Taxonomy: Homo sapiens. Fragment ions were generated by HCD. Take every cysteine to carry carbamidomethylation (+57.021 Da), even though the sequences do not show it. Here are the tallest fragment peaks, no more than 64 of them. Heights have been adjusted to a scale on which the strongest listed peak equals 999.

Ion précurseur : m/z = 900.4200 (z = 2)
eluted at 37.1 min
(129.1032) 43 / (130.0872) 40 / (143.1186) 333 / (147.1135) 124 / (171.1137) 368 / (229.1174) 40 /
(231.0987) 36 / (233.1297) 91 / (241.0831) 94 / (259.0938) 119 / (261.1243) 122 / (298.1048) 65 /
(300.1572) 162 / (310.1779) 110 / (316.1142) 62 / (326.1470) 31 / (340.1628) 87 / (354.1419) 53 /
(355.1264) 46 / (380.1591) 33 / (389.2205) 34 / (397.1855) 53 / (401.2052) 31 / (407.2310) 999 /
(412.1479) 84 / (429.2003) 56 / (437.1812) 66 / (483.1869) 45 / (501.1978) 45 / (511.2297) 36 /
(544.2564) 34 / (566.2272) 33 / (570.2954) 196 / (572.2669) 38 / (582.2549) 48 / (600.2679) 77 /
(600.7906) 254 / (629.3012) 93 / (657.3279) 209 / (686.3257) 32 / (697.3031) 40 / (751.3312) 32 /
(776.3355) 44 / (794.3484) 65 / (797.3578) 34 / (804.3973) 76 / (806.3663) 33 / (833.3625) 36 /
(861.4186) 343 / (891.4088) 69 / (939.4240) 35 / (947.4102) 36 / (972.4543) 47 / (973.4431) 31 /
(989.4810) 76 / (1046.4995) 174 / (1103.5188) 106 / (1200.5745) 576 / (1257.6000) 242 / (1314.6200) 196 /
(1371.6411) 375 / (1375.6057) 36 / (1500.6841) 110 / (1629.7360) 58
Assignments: 147.1135 is y1, 310.1779 is y2, 407.2310 is y3, 570.2954 is y4, 657.3279 is y5, 804.3973 is y6, 861.4186 is y7, 989.4810 is y8, 1046.4995 is y9, 1103.5188 is y10, 1200.5745 is y11, 600.7906 is y11++, 1257.6000 is y12, 629.3012 is y12++, 1314.6200 is y13, 1371.6411 is y14, 686.3257 is y14++, 1500.6841 is y15, 1629.7360 is y16, 171.1137 is b2, 300.1572 is b3, 429.2003 is b4, 600.2679 is b7, 939.4240 is b11, 129.1032 is y1-H2O, 130.0872 is y1-NH3, 389.2205 is y3-H2O, 972.4543 is y8-NH3, 806.3663 is y16-H2O++, 582.2549 is b7-H2O, 1375.6057 is b15-H2O, 143.1186 is a2, 401.2052 is a4, 572.2669 is a7, 891.4088 is precursor-H2O++, 229.1174 is int VE, 231.0987 is int EE-CO, 233.1297 is int YP-CO, 241.0831 is int EE-H2O, 259.0938 is int EE, 261.1243 is int YP, 298.1048 is int EEG-H2O, 316.1142 is int EEG, 340.1628 is int PGGQ, 397.1855 is int PGGQG, 544.2564 is int PGGQGF
Proposed sequence: AVEEGGGPGGQGFSYPYK [99%]
Modified residues: none
Backbone bonds with an ion: 16 of 17
Precursor neutral mass: 1798.825 Da
Order not shown by the fragments: A1-V2